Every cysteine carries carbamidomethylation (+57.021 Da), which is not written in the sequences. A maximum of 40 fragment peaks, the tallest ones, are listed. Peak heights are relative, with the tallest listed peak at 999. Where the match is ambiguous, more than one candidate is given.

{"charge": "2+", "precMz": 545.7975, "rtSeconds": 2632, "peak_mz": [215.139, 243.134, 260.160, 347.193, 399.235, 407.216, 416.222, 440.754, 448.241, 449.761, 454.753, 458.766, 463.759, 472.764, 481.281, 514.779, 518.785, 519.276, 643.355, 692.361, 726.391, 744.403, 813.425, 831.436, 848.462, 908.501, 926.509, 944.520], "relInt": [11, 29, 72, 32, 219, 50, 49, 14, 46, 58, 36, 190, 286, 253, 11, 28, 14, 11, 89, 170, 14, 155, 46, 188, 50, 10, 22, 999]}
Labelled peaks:
| m/z | ion |
|---|---|
| 260.160 | y2 +IQ |
| 347.193 | y3 +S |
| 448.241 | y4 +T |
| 692.361 | y6 +PF |
| 848.462 | y7 +R |
| 243.134 | b2 +LE |
| 399.235 | b3 +R |
| 643.355 | b5 +PF |
| 744.403 | b6 +T |
| 831.436 | b7 +S |
| 416.222 | b7^2 |
| 944.520 | b8 +I |
| 472.764 | b8^2 |
| 726.391 | b6-18 |
| 813.425 | b7-18 |
| 407.216 | b7-18^2 |
| 926.509 | b8-18 |
| 463.759 | b8-18^2 |
| 215.139 | a2 |
Candidate: LERPFTSIQ [high]
Modifications: none | Calculated monoisotopic mass: 1089.5819 Da | Share of listed intensity explained: 88% | Backbone bonds with an ion: 6 of 8 | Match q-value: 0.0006 | Source protein: Serine-repeat antigen protein 6 (SERA6, Q9TY96) | Residues: 282-290 | Taxon: Plasmodium falciparum

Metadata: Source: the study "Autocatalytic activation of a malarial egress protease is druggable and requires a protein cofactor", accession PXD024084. The sample analysed here came from Plasmodium falciparum 3D7. Sample conditions: material: schizonts (in human erythrocytes); extract: anti-HA immunoprecipitate, SDS-PAGE gel band; fraction: gel band A. The proteins underwent trypsin digestion. Recorded with CID fragmentation (instrument: Orbitrap Fusion Lumos).